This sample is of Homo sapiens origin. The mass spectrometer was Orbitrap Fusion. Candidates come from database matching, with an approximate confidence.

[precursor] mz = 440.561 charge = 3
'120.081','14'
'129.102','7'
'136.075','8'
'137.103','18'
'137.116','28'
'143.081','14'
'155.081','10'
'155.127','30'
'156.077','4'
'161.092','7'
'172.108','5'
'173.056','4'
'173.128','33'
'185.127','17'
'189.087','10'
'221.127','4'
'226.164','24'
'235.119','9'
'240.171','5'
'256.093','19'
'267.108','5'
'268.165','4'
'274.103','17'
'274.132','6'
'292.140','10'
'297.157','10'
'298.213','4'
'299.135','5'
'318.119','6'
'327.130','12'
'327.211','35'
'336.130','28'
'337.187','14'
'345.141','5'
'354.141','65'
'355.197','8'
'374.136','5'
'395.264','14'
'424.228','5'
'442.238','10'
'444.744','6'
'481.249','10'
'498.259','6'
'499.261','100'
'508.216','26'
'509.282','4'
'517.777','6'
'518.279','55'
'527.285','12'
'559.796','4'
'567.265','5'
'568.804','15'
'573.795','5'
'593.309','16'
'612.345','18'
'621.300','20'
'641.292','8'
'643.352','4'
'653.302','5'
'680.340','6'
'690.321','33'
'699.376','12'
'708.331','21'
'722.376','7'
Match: SEHPGLSIGDTAK(+8.01) 99%
Modified residues: a heavy SILAC label on K13
Calculated monoisotopic mass: 1318.6608 Da
Intensity explained: 62%
From protein: High mobility group protein B2 (HMGB2, P26583)
Protein positions: 115-127
Neutral mass: 1318.661 Da
Peak labels: y1 = 155.127 | y2 = 226.164 | y3 = 327.211 | y4 = 442.238 | y5 = 499.261 | y6 = 612.345 | y7 = 699.376 | b3 = 354.141 | b5 = 508.216 | b6 = 621.300 | b7 = 708.331 | y1-H2O = 137.116 | y4-H2O = 424.228 | y5-H2O = 481.249 | b3-H2O = 336.130 | b7-H2O = 690.321 | a2 = 189.087 | a6 = 593.309 | a7 = 680.340 | internal PG = 155.081 | internal GD = 173.056 | internal HP = 235.119 | internal GDT-H2O = 256.093 | internal EH = 267.108 | internal PGL = 268.165 | internal GDT = 274.103 | internal HPG = 292.140 | internal GDTA = 345.141 | internal PGLS = 355.197